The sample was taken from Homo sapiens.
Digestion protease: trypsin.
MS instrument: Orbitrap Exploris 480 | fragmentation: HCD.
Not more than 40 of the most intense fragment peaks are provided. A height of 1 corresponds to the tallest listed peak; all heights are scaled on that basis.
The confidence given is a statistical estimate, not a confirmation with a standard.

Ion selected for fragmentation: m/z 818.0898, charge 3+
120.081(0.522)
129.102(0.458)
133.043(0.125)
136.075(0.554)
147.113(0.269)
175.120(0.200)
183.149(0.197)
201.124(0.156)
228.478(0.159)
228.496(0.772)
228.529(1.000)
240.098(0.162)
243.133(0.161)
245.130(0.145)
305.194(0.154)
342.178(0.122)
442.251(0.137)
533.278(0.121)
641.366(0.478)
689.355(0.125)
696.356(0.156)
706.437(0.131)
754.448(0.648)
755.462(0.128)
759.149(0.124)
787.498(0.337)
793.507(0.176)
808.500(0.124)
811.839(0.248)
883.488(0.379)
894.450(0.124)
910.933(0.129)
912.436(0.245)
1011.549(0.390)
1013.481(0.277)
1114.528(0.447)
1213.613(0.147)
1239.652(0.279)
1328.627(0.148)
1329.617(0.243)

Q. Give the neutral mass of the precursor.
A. The expression (m/z − 1.00728) × 3 evaluates to 2451.248 Da.

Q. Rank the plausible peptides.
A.
#1 RIQ[Deamidated]EIIEQLDVTTSEYEKEK	fairly confident

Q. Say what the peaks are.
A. 129.10 [y1-H2O], 136.08 [imm Y], 147.11 [y1], 201.12 [int VT], 243.13 [int IQ[Deamidated]], 442.25 [b7(2+)], 641.37 [b5], 696.36 [y5], 754.45 [b6], 883.49 [b7], 912.44 [y7], 1011.55 [b8], 1013.48 [y8], 1114.53 [y9], 1213.61 [y10], 1239.65 [b10], 1328.63 [y11]

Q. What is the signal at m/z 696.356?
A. m/z 696.356 = y5; the last 5 residues (YEKEK), charge 1+.